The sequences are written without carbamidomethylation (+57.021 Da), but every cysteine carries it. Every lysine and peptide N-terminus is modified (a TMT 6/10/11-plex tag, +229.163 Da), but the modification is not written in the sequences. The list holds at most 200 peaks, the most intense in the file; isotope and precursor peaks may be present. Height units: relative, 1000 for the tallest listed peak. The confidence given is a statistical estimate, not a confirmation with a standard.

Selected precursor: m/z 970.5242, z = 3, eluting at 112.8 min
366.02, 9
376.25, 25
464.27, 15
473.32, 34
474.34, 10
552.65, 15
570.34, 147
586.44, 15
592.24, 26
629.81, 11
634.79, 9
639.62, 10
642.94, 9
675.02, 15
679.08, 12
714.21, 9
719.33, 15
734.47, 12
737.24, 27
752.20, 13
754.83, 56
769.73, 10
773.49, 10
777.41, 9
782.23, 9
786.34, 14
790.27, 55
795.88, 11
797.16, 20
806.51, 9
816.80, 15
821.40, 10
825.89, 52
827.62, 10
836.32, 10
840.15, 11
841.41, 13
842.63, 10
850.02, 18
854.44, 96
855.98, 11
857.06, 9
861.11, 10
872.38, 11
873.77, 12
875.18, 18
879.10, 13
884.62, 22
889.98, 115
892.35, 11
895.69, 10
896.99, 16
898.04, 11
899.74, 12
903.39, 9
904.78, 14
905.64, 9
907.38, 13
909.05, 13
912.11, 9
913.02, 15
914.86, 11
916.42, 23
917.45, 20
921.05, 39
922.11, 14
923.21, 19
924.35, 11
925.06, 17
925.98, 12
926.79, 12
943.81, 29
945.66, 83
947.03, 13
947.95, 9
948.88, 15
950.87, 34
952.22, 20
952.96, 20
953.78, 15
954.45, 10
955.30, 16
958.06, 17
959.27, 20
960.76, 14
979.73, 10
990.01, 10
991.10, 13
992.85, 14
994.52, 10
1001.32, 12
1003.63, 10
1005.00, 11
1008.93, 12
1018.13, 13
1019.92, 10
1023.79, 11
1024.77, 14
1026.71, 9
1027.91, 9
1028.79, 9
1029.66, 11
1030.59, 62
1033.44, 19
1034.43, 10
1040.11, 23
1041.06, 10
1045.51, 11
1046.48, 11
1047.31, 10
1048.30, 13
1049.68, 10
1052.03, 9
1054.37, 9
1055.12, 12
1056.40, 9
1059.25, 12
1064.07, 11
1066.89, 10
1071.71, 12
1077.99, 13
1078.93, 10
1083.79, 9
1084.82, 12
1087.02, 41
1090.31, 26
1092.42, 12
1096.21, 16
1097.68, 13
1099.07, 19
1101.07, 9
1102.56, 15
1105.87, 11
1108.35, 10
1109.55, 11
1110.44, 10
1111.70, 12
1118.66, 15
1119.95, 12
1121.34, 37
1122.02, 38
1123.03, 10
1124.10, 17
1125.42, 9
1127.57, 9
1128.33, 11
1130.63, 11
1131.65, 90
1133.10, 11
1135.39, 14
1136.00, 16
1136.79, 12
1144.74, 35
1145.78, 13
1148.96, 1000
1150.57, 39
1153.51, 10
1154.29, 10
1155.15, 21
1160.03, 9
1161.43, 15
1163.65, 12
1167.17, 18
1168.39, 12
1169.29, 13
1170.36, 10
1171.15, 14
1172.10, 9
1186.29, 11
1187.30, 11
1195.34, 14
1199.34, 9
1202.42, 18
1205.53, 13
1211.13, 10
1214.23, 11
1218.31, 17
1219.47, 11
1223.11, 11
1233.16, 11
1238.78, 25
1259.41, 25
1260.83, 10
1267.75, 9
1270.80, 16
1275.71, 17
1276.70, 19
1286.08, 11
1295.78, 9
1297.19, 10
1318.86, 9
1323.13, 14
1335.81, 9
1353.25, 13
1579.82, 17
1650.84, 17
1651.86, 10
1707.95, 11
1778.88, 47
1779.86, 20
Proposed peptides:
* SLFGYSPAAATAAAAAGAPALLS[+79.9663]PPK | 99%
Modified residues: phosphorylation on S23
Molecular formula: C125[13C]8H212N29[15N]2O39P
Theoretical neutral mass: 2908.5505 Da
Protein's organism: Homo sapiens
Peptide ends: one end was not made by the enzyme
Annotated peaks:
376.25  y1
473.32  y2
474.34  y2 isotope
570.34  y3
754.83  b14++
790.27  b15++
825.89  b16++
854.44  b17++
884.62  b6
889.98  b18++
1030.59  b21++
1087.02  b22++
1122.02  b23-H3PO4++
1131.65  y8
1778.88  b18
1779.86  b18 isotope

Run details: Source organism: Homo sapiens. Conditions of this sample: strain: HEK293T; material: cells; extract: phosphopeptide enrichment (Fe-NTA); fraction: 1. The proteins had been digested by trypsin. For these measurements the instrument was Orbitrap Fusion Lumos and fragmentation was done by CID. Fragment tolerance: 0.5 m/z.